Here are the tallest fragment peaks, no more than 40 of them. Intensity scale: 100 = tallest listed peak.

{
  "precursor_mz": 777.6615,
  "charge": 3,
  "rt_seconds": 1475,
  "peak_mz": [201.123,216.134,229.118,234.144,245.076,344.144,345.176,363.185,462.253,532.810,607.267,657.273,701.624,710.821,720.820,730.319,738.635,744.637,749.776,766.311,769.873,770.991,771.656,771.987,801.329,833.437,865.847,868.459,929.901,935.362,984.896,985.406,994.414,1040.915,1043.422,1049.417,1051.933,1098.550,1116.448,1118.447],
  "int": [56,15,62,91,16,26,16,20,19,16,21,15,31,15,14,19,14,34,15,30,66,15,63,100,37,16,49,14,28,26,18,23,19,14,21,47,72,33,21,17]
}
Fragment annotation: none
Plausible peptides: no confident match
Measured neutral mass: 2329.963 Da

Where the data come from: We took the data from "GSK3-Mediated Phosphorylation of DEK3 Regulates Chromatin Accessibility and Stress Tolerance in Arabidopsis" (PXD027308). Organism of origin: Arabidopsis thaliana. The sample: material: seedling nuclei; time: 10 days old; genotype: DEK3-GFP wild type; treatment: GFP immunoprecipitation; extract: anti-GFP pull-down of cross-linked nuclear extract. The digesting enzyme was trypsin. Run on Q Exactive, fragmented with HCD.